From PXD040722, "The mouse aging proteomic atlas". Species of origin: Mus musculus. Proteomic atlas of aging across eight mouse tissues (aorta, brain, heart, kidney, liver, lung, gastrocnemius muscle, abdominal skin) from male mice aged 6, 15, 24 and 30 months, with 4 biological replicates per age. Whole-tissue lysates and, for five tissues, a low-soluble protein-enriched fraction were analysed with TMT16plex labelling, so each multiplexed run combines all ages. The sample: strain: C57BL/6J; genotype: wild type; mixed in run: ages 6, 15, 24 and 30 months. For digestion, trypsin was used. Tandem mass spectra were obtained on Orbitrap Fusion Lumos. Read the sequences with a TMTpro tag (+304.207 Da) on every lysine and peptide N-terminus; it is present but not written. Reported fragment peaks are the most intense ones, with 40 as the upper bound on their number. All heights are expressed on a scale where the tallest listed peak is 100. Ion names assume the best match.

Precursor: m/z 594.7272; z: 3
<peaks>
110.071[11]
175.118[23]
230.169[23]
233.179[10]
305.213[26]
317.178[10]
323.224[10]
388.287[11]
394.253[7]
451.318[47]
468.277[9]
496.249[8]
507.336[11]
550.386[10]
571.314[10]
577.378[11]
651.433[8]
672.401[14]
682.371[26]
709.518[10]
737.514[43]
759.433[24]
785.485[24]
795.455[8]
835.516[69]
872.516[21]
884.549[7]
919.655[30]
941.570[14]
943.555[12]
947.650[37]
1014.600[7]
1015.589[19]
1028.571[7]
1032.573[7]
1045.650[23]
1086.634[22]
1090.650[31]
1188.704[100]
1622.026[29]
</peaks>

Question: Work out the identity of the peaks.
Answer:
y5	835.52
y1	451.32
b1	737.51
b3	947.65
a3	919.66
tag ion	305.21
y7	1045.65
y2	550.39
a1	709.52
y3	651.43

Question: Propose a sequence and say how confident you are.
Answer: KPIPSTVK
P(correct): 98%

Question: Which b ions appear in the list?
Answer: b1 and b3.

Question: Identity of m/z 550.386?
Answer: m/z 550.386 is labelled y2, which refers to the last 2 residues (VK), charge 1+.